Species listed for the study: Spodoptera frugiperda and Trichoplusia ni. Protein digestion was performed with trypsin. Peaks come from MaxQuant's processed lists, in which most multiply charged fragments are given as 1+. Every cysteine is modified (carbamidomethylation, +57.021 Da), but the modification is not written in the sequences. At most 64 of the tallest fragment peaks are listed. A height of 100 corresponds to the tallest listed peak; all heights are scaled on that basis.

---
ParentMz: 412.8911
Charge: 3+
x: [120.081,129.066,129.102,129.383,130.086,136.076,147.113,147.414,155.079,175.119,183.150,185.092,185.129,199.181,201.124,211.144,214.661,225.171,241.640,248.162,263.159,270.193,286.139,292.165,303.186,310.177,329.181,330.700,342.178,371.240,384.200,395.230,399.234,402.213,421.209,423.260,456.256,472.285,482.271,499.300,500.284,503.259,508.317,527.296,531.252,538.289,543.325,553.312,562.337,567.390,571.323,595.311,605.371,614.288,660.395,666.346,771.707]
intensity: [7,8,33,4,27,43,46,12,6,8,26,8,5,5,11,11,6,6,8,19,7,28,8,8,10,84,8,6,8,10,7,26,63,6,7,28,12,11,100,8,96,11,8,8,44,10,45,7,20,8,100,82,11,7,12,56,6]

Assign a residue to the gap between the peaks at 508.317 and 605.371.
The separation is 97.054, consistent with proline (P) at residue mass 97.053.

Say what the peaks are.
{"120.081": "imm F", "129.102": "y1-H2O+", "130.086": "y1-NH3+", "147.113": "y1+", "248.162": "y2+", "303.186": "y5++", "384.200": "b4-H2O+", "395.230": "y3+", "402.213": "b4+", "503.259": "a5+", "508.317": "y4+", "531.252": "b5+", "605.371": "y5+", "614.288": "b6-H2O+"}

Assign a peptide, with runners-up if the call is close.
SRGTETPIFTK, probability 99%

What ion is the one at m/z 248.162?
m/z 248.162: y2+, the last 2 residues (TK), charge 1+.

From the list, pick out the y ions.
y1, y2, y3, y4 and y5.

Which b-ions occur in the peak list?
b4 and b5.